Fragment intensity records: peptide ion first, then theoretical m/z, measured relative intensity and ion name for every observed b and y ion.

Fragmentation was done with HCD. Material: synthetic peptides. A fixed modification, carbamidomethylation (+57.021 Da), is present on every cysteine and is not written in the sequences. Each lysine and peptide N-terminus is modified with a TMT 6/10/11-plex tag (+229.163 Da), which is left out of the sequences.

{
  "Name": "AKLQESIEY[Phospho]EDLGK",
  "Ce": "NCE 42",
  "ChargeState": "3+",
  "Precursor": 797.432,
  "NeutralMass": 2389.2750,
  "peaks": [
  {"peak_mz": 301.207, "y": 21, "annotation": "b1"},
  {"peak_mz": 329.736, "y": 17, "annotation": "b2²⁺"},
  {"peak_mz": 376.276, "y": 58, "annotation": "y1"},
  {"peak_mz": 386.278, "y": 21, "annotation": "b3²⁺"},
  {"peak_mz": 433.297, "y": 89, "annotation": "y2"},
  {"peak_mz": 450.308, "y": 49, "annotation": "b4²⁺"},
  {"peak_mz": 514.829, "y": 77, "annotation": "b5²⁺"},
  {"peak_mz": 546.381, "y": 79, "annotation": "y3"},
  {"peak_mz": 558.345, "y": 100, "annotation": "b6²⁺"},
  {"peak_mz": 614.887, "y": 28, "annotation": "b7²⁺"},
  {"peak_mz": 658.465, "y": 16, "annotation": "b2"},
  {"peak_mz": 661.408, "y": 34, "annotation": "y4"},
  {"peak_mz": 679.408, "y": 42, "annotation": "b8²⁺"},
  {"peak_mz": 771.549, "y": 9, "annotation": "b3"},
  {"peak_mz": 790.451, "y": 21, "annotation": "y5"},
  {"peak_mz": 800.923, "y": 5, "annotation": "b9²⁺"},
  {"peak_mz": 899.608, "y": 7, "annotation": "b4"},
  {"peak_mz": 922.958, "y": 7, "annotation": "b11²⁺"},
  {"peak_mz": 1028.651, "y": 11, "annotation": "b5"},
  {"peak_mz": 1033.480, "y": 11, "annotation": "y6"},
  {"peak_mz": 1115.682, "y": 11, "annotation": "b6"},
  {"peak_mz": 1162.523, "y": 5, "annotation": "y7"},
  {"peak_mz": 1357.809, "y": 4, "annotation": "b8"},
  {"peak_mz": 1362.639, "y": 3, "annotation": "y9"}
]
}

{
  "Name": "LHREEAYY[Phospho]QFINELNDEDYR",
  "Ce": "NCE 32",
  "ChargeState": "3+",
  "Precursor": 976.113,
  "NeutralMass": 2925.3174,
  "peaks": [
  {"peak_mz": 175.119, "y": 14, "annotation": "y1"},
  {"peak_mz": 338.182, "y": 100, "annotation": "y2"},
  {"peak_mz": 343.254, "y": 13, "annotation": "b1"},
  {"peak_mz": 383.232, "y": 4, "annotation": "b4²⁺"},
  {"peak_mz": 447.753, "y": 20, "annotation": "b5²⁺"},
  {"peak_mz": 453.209, "y": 6, "annotation": "y3"},
  {"peak_mz": 483.272, "y": 15, "annotation": "b6²⁺"},
  {"peak_mz": 564.804, "y": 27, "annotation": "b7²⁺"},
  {"peak_mz": 582.252, "y": 18, "annotation": "y4"},
  {"peak_mz": 686.318, "y": 25, "annotation": "b8²⁺"},
  {"peak_mz": 750.348, "y": 54, "annotation": "b9²⁺"},
  {"peak_mz": 811.322, "y": 17, "annotation": "y6"},
  {"peak_mz": 823.882, "y": 53, "annotation": "b10²⁺"},
  {"peak_mz": 880.424, "y": 23, "annotation": "b11²⁺"},
  {"peak_mz": 924.406, "y": 23, "annotation": "y7"},
  {"peak_mz": 937.445, "y": 16, "annotation": "b12²⁺"},
  {"peak_mz": 965.537, "y": 6, "annotation": "b6"},
  {"peak_mz": 1001.967, "y": 15, "annotation": "b13²⁺"},
  {"peak_mz": 1053.448, "y": 11, "annotation": "y8"},
  {"peak_mz": 1058.509, "y": 5, "annotation": "b14²⁺"},
  {"peak_mz": 1115.530, "y": 6, "annotation": "b15²⁺"},
  {"peak_mz": 1167.491, "y": 38, "annotation": "y9"},
  {"peak_mz": 1173.044, "y": 6, "annotation": "b16²⁺"},
  {"peak_mz": 1280.575, "y": 16, "annotation": "y10"},
  {"peak_mz": 1295.078, "y": 17, "annotation": "b18²⁺"},
  {"peak_mz": 1427.644, "y": 9, "annotation": "y11"}
]
}

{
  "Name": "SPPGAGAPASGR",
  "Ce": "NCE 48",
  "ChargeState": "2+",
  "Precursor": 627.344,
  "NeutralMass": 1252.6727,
  "peaks": [
  {"peak_mz": 175.119, "y": 72, "annotation": "y1"},
  {"peak_mz": 232.140, "y": 20, "annotation": "y2"},
  {"peak_mz": 317.202, "y": 100, "annotation": "b1"},
  {"peak_mz": 319.172, "y": 12, "annotation": "y3"},
  {"peak_mz": 420.720, "y": 10, "annotation": "y10²⁺"},
  {"peak_mz": 469.246, "y": 21, "annotation": "y11²⁺"},
  {"peak_mz": 487.262, "y": 82, "annotation": "y5"},
  {"peak_mz": 558.299, "y": 13, "annotation": "y6"},
  {"peak_mz": 568.329, "y": 18, "annotation": "b4"},
  {"peak_mz": 615.321, "y": 39, "annotation": "y7"},
  {"peak_mz": 686.358, "y": 23, "annotation": "y8"},
  {"peak_mz": 696.388, "y": 37, "annotation": "b6"},
  {"peak_mz": 743.379, "y": 80, "annotation": "y9"},
  {"peak_mz": 767.425, "y": 28, "annotation": "b7"},
  {"peak_mz": 840.432, "y": 92, "annotation": "y10"},
  {"peak_mz": 937.485, "y": 53, "annotation": "y11"}
]
}

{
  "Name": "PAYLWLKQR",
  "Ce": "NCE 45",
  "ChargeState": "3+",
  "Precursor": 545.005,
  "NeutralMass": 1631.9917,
  "peaks": [
  {"peak_mz": 175.119, "y": 71, "annotation": "y1"},
  {"peak_mz": 303.178, "y": 12, "annotation": "y2"},
  {"peak_mz": 327.223, "y": 4, "annotation": "b1"},
  {"peak_mz": 330.721, "y": 3, "annotation": "y3²⁺"},
  {"peak_mz": 387.263, "y": 7, "annotation": "y4²⁺"},
  {"peak_mz": 398.260, "y": 73, "annotation": "b2"},
  {"peak_mz": 480.303, "y": 5, "annotation": "y5²⁺"},
  {"peak_mz": 536.845, "y": 5, "annotation": "y6²⁺"},
  {"peak_mz": 561.323, "y": 100, "annotation": "b3"},
  {"peak_mz": 618.377, "y": 8, "annotation": "y7²⁺"},
  {"peak_mz": 653.895, "y": 5, "annotation": "y8²⁺"},
  {"peak_mz": 660.435, "y": 9, "annotation": "y3"},
  {"peak_mz": 674.407, "y": 58, "annotation": "b4"},
  {"peak_mz": 773.519, "y": 14, "annotation": "y4"},
  {"peak_mz": 860.487, "y": 19, "annotation": "b5"},
  {"peak_mz": 959.599, "y": 25, "annotation": "y5"},
  {"peak_mz": 973.571, "y": 7, "annotation": "b6"},
  {"peak_mz": 1072.683, "y": 15, "annotation": "y6"},
  {"peak_mz": 1235.746, "y": 11, "annotation": "y7"},
  {"peak_mz": 1306.783, "y": 13, "annotation": "y8"}
]
}

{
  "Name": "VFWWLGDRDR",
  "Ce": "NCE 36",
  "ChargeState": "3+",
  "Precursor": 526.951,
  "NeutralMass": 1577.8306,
  "peaks": [
  {"peak_mz": 175.119, "y": 100, "annotation": "y1"},
  {"peak_mz": 223.627, "y": 62, "annotation": "y3²⁺"},
  {"peak_mz": 290.146, "y": 12, "annotation": "y2"},
  {"peak_mz": 309.651, "y": 6, "annotation": "y5²⁺"},
  {"peak_mz": 329.239, "y": 34, "annotation": "b1"},
  {"peak_mz": 366.193, "y": 10, "annotation": "y6²⁺"},
  {"peak_mz": 446.247, "y": 8, "annotation": "y3"},
  {"peak_mz": 476.307, "y": 60, "annotation": "b2"},
  {"peak_mz": 552.273, "y": 6, "annotation": "y8²⁺"},
  {"peak_mz": 618.295, "y": 10, "annotation": "y5"},
  {"peak_mz": 625.807, "y": 24, "annotation": "y9²⁺"},
  {"peak_mz": 645.353, "y": 14, "annotation": "b8²⁺"},
  {"peak_mz": 662.386, "y": 92, "annotation": "b3"},
  {"peak_mz": 702.867, "y": 40, "annotation": "b9²⁺"},
  {"peak_mz": 731.379, "y": 10, "annotation": "y6"},
  {"peak_mz": 848.466, "y": 32, "annotation": "b4"},
  {"peak_mz": 1133.598, "y": 16, "annotation": "b7"},
  {"peak_mz": 1250.607, "y": 6, "annotation": "y9"}
]
}

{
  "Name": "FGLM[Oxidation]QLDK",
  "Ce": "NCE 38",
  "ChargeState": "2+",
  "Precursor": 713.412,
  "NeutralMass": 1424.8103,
  "peaks": [
  {"peak_mz": 376.276, "y": 100, "annotation": "y1"},
  {"peak_mz": 377.239, "y": 27, "annotation": "b1"},
  {"peak_mz": 434.260, "y": 27, "annotation": "b2"},
  {"peak_mz": 491.303, "y": 20, "annotation": "y2"},
  {"peak_mz": 547.344, "y": 30, "annotation": "b3"},
  {"peak_mz": 604.387, "y": 17, "annotation": "y3"},
  {"peak_mz": 694.380, "y": 4, "annotation": "b4"},
  {"peak_mz": 732.445, "y": 13, "annotation": "y4"},
  {"peak_mz": 822.438, "y": 3, "annotation": "b5"},
  {"peak_mz": 879.481, "y": 2, "annotation": "y5"},
  {"peak_mz": 1049.586, "y": 4, "annotation": "y7"},
  {"peak_mz": 1050.549, "y": 6, "annotation": "b7"}
]
}

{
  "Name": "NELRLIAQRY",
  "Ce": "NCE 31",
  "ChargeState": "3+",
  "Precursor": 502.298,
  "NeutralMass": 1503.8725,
  "peaks": [
  {"peak_mz": 182.081, "y": 5, "annotation": "y1"},
  {"peak_mz": 338.182, "y": 1, "annotation": "y2"},
  {"peak_mz": 344.213, "y": 7, "annotation": "b1"},
  {"peak_mz": 371.724, "y": 17, "annotation": "b4²⁺"},
  {"peak_mz": 428.266, "y": 5, "annotation": "b5²⁺"},
  {"peak_mz": 460.277, "y": 2, "annotation": "y7²⁺"},
  {"peak_mz": 466.241, "y": 5, "annotation": "y3"},
  {"peak_mz": 473.256, "y": 66, "annotation": "b2"},
  {"peak_mz": 484.808, "y": 12, "annotation": "b6²⁺"},
  {"peak_mz": 516.819, "y": 100, "annotation": "y8²⁺"},
  {"peak_mz": 520.327, "y": 18, "annotation": "b7²⁺"},
  {"peak_mz": 537.278, "y": 23, "annotation": "y4"},
  {"peak_mz": 581.341, "y": 2, "annotation": "y9²⁺"},
  {"peak_mz": 584.356, "y": 17, "annotation": "b8²⁺"},
  {"peak_mz": 586.340, "y": 6, "annotation": "b3"},
  {"peak_mz": 650.362, "y": 16, "annotation": "y5"},
  {"peak_mz": 763.446, "y": 15, "annotation": "y6"}
]
}

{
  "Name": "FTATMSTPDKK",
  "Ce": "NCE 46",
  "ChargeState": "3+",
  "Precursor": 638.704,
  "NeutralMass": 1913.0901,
  "peaks": [
  {"peak_mz": 367.270, "y": 36, "annotation": "y2²⁺"},
  {"peak_mz": 376.276, "y": 100, "annotation": "y1"},
  {"peak_mz": 377.239, "y": 52, "annotation": "b1"},
  {"peak_mz": 473.310, "y": 15, "annotation": "y4²⁺"},
  {"peak_mz": 478.286, "y": 55, "annotation": "b2"},
  {"peak_mz": 549.323, "y": 64, "annotation": "b3"},
  {"peak_mz": 650.371, "y": 54, "annotation": "b4"},
  {"peak_mz": 733.534, "y": 28, "annotation": "y2"},
  {"peak_mz": 781.412, "y": 17, "annotation": "b5"},
  {"peak_mz": 868.444, "y": 13, "annotation": "b6"},
  {"peak_mz": 945.613, "y": 18, "annotation": "y4"},
  {"peak_mz": 1046.661, "y": 7, "annotation": "y5"}
]
}